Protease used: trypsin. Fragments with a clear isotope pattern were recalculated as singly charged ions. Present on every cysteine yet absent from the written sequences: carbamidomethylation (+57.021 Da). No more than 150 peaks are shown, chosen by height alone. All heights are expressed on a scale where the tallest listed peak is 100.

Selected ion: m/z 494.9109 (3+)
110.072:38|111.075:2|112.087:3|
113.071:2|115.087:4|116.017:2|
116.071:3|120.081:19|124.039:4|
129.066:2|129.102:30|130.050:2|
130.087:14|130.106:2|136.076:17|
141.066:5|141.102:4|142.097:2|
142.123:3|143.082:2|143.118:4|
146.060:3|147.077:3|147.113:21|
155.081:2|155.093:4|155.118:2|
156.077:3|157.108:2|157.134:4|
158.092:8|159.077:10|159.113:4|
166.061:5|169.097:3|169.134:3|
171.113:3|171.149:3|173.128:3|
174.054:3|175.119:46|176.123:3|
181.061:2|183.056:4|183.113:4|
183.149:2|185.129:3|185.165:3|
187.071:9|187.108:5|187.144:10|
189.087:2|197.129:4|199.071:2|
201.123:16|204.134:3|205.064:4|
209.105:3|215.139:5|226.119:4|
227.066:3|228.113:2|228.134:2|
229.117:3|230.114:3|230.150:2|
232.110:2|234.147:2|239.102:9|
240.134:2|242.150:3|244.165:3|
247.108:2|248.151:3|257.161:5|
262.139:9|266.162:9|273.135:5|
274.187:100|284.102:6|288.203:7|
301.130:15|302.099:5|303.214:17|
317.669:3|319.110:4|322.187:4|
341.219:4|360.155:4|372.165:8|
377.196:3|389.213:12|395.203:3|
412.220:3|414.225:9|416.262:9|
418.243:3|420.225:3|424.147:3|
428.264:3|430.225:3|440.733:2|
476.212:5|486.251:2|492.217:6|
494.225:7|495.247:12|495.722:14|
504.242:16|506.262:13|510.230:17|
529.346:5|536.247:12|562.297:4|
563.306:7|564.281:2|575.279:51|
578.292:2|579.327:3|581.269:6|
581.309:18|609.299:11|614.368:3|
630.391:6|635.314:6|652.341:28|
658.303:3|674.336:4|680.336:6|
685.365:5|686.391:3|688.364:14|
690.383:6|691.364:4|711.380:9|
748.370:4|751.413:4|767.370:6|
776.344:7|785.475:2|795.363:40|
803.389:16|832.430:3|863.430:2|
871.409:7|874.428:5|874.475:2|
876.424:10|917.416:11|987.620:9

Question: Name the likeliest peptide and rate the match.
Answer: HKEDVADIADDVR, 99%

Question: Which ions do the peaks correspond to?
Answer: 110.072 = imm(H) | 111.075 = imm(H) isotope | 112.087 = imm(R-NH3) | 143.118 = int VA-CO | 157.108 = y1-H2O | 157.134 = int IA-CO | 158.092 = y1-NH3 | 159.077 = int AD-CO | 171.113 = int VA | 175.119 = y1 | 176.123 = y1 isotope | 185.129 = int IA | 187.071 = int AD | 201.123 = int DI-CO | 229.117 = int DI | 247.108 = b4-NH3 2+ | 248.151 = b2-H2O | 257.161 = y2-NH3 | 266.162 = b2 | 274.187 = y2 | 302.099 = int ADD | 377.196 = b3-H2O | 389.213 = y3 | 395.203 = b3 | 492.217 = b4-H2O | 504.242 = y4 | 510.230 = b4 | 536.247 = y10-NH3 2+ | 575.279 = y5 | 609.299 = b5 | 652.341 = a6 | 680.336 = b6 | 688.364 = y6 | 767.370 = a7 | 795.363 = b7 | 803.389 = y7 | 874.428 = y8